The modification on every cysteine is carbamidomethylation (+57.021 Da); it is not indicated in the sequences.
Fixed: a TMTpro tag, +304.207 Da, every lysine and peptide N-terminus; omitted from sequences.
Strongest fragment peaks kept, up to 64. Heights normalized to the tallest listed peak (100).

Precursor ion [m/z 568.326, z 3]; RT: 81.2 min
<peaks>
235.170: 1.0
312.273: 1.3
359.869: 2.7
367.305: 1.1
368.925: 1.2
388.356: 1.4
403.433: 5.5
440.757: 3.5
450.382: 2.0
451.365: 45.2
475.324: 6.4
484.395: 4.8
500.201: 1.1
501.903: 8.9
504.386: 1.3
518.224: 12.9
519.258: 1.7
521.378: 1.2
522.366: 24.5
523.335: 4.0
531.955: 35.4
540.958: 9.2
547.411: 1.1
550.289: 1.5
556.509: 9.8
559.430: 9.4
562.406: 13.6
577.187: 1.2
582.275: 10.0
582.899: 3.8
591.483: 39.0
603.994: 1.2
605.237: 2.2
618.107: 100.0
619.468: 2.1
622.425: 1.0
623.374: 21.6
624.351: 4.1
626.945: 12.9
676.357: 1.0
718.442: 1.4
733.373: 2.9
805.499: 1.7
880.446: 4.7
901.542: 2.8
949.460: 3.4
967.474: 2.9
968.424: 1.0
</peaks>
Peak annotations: 522.366 y2 +AK, 676.357 b3 +QNE, 733.373 b4 +G, 880.446 b5 +F, 967.474 b6 +S, 805.499 y5-18, 949.460 b6-18
Peptide call: QNEGFSLTAK
Match confidence: 90%
Mods: only the fixed ones | Molecular formula: C63[13C]14H125N15[15N]4O23 | Share of listed intensity explained: 10% | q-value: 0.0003 | Source protein: Complement C3 (C3, P01026) | Organism: Rattus norvegicus | Measured neutral mass: 1701.956 Da | Residues whose order the peaks leave open: Q1-E3, L7-T8, A9-K10

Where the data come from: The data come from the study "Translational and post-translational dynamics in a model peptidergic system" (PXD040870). Organism(s): Rattus norvegicus. Sample conditions: strain: Sprague Dawley; material: supraoptic nucleus (neuronal cell bodies); group: treatments mixed within TMT plex: control and 48 h water deprivation; fraction: 12. Protease: trypsin. Run on Orbitrap Fusion Lumos, fragmented with CID.